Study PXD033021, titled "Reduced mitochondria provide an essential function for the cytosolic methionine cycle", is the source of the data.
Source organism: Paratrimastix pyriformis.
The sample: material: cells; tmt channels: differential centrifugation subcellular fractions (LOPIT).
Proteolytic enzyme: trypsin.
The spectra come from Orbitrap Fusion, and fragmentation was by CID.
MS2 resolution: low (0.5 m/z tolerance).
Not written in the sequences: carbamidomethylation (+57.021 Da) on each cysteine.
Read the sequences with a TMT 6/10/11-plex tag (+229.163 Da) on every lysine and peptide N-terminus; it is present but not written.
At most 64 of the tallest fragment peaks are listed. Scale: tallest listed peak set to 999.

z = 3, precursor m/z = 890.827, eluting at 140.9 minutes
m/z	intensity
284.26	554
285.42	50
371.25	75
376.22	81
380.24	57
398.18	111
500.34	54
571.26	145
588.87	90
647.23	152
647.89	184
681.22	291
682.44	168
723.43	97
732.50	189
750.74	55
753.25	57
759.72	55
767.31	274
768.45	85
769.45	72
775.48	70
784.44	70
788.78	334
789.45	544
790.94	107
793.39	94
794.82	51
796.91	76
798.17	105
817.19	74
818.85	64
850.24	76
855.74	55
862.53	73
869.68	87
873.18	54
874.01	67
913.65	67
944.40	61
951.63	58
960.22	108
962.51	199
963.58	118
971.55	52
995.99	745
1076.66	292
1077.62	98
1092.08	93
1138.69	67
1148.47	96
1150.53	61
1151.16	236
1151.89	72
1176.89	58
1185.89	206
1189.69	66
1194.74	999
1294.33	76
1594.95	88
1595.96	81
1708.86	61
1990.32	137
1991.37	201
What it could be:
1. GAAAAPVPTATGVSTINPLAPAAASPPA (confidence 0.90)
Modifications: only the fixed ones
Monoisotopic mass: 2669.4591 Da
Matched intensity: 58%
Bond coverage: 11 of 27
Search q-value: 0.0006
Protein: Potassium voltage-gated channel subfamily B member 2 (PAPYR_943, A0ABQ8UW41)
Measured neutral mass: 2669.459 Da
Order taken from the database: G1-A4, P6-V7, P8-G12, V13-T15, P18-L19, P21-A24, P26-A28
Peak labels: 284.26 y3, 371.25 y4, 500.34 b4, 571.26 b5, 681.22 y8, 732.50 b15-H2O++, 767.31 b7, 768.45 b7 13C, 788.78 b16-H2O++, 798.17 b16++, 944.40 y11-H2O, 960.22 b19++, 962.51 y11, 963.58 y11 13C, 995.99 b20++, 1076.66 y12, 1077.62 y12 13C, 1150.53 b24++, 1189.69 y13, 1194.74 b12, 1594.95 b16, 1595.96 b16 13C, 1708.86 b17, 1990.32 b20, 1991.37 b20 13C